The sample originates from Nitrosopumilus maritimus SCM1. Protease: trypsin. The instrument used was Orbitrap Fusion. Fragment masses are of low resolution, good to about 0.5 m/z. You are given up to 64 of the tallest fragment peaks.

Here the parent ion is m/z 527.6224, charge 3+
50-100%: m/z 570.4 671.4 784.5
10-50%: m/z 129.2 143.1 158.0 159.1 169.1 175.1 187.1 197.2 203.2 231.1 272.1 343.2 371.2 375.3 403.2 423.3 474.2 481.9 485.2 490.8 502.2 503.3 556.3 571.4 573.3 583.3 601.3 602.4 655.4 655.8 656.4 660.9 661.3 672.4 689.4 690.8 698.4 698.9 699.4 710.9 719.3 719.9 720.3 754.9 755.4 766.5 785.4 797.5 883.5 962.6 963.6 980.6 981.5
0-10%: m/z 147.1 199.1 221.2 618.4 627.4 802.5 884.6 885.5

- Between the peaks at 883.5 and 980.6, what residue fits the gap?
  Delta = 97.1; match: proline (P) (residue mass 97.1).

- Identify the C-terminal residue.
  R (arginine).

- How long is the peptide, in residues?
  14 residues in total.

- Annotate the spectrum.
  175.1 → y_1
423.3 → y_3
570.4 → y_4
671.4 → y_5
784.5 → y_6
883.5 → y_7
980.6 → y_8
490.8 → y_8++
231.1 → b_2
403.2 → b_4
502.2 → b_5
601.3 → b_6
698.4 → b_7
797.5 → b_8
203.2 → a_2
375.3 → a_4
474.2 → a_5
573.3 → a_6
503.3 → b_5 isotope
571.4 → y_4 isotope
602.4 → b_6 isotope
672.4 → y_5 isotope
785.4 → y_6 isotope
884.6 → y_7 isotope
981.5 → y_8 isotope

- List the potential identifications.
  MVGDVVPVLTFTFR, 99%